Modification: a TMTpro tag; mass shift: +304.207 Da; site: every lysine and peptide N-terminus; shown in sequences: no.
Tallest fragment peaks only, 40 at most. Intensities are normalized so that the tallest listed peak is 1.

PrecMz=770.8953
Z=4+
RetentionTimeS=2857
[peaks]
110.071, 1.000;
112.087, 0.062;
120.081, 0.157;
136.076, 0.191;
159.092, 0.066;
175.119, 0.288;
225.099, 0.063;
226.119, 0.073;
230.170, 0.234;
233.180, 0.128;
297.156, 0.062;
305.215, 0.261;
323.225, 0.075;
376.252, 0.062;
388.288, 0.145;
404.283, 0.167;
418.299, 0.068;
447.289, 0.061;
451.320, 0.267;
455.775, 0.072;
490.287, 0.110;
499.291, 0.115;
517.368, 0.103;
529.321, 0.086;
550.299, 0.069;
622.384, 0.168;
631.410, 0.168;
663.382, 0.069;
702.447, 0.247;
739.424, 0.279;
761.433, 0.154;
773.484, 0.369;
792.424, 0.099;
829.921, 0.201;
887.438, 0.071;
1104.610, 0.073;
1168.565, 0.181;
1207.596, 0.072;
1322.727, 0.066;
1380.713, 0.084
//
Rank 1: VINAAHSFYN[+0.9840]GTTTLPISDEDRTPR (prob. 85%)
Matched intensity: 62%; Backbone bonds with an ion: 11 of 24; Organism: Homo sapiens; Precursor neutral mass: 3079.552 Da
Ions assigned: 175.119 (y1) | 529.321 (y4) | 829.921 (y15²⁺) | 887.438 (y16²⁺) | 404.283 (b1) | 517.368 (b2) | 631.410 (b3) | 702.447 (b4) | 773.484 (b5) | 455.775 (b6²⁺) | 499.291 (b7²⁺) | 1168.565 (y10-NH3) | 490.287 (b7-H2O²⁺) | 225.099 (internal-HS) | 110.071 (Imm-H) | 112.087 (Imm-R-NH3) | 120.081 (Imm-F) | 136.076 (Imm-Y) | 305.215 (whole tag)

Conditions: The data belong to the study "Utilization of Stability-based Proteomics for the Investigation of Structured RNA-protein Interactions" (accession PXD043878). Origin (species): Homo sapiens. The sample: strain: LNCaP; material: nuclear lysate. The enzyme used for digestion was trypsin. Acquisition: HCD on Orbitrap Exploris 480.